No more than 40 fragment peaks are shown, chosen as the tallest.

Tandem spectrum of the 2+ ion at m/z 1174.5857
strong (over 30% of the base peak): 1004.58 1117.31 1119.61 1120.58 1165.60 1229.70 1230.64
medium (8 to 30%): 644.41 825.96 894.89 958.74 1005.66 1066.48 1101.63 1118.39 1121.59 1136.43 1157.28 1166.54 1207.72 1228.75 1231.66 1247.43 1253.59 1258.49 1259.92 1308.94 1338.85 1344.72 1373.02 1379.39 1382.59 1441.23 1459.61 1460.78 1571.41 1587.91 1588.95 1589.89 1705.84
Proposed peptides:
  N(+0.98)GFIQSLKDDPSQSAN(+0.98)LLAEAK	high
  NGFIQ(+0.98)SLKDDPSQSAN(+0.98)LLAEAK	very low
The site of the modification is ambiguous.
Modified residues: deamidation on N1 and deamidation on N16; Formula: C101H162N26O38; Calculated monoisotopic mass: 2347.1543 Da; Precursor error: +1.1 ppm; Backbone bonds with an ion: 7 of 21; Species: Staphylococcus aureus; Residues the ladder does not order: G2-I4, Q5-L7, P11-N16, L17-K22
Fragment annotation (best match):
ion	m/z
y12	1229.70
b10	1119.61
y21²⁺	1117.31
y12+i	1230.64
b10+i	1120.58
prec-H2O²⁺	1165.60
b9	1004.58
y6	644.41
y13	1344.72
y14	1459.61
y18²⁺	958.74
b9+i	1005.66
y15	1587.91
y14+i	1460.78
y15+i	1588.95
b10-H2O or b21²⁺	1101.63

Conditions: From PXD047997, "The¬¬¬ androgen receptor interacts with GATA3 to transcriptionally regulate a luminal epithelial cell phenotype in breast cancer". Taxon: Homo sapiens. The sample: material: breast cancer cell line chromatin; extract: chromatin immunoprecipitation (RIME). Proteolysis: trypsin. How were the spectra acquired? On LTQ Orbitrap Velos, using CID. Fragment m/z values are accurate only to about 0.5.